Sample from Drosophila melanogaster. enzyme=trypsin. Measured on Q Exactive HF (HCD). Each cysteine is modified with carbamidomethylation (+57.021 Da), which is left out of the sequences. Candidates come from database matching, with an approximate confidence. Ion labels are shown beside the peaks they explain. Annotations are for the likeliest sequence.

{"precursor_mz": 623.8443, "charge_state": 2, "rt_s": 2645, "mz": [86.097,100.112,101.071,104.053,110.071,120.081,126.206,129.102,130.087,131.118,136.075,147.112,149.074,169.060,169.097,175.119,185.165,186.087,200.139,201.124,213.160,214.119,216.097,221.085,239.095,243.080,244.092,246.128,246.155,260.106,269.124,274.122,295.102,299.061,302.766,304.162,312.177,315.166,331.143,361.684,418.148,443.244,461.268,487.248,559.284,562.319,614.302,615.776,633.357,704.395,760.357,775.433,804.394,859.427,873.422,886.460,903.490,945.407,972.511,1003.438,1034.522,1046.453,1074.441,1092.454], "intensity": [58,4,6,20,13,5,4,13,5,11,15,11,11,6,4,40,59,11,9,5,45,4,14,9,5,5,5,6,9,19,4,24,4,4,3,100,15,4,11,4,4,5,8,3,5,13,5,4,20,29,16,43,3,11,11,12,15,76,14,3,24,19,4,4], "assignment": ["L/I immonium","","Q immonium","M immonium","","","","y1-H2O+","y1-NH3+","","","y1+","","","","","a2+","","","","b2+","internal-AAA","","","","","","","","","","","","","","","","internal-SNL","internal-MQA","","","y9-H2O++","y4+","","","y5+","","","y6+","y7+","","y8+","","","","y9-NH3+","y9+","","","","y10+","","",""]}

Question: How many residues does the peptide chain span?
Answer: A total of 12 residues.

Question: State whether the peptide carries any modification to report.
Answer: Modifications to report: none.

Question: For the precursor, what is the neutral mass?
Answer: Computed: 1245.674 Da. Method: (m/z − 1.00728) × 2.

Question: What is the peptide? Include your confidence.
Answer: IVMQAAATSNLK
Chance of being right: 99%
Close rivals: none

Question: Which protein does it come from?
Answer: Uncharacterized protein, isoform B (CT19744, A0A0B4K6I6), residues 264 to 275; it is shared, with other genes numbering 2.

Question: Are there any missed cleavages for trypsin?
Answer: No missed cleavages.

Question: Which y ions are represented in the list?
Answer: y1, y4, y5, y6, y7, y8, y9 and y10.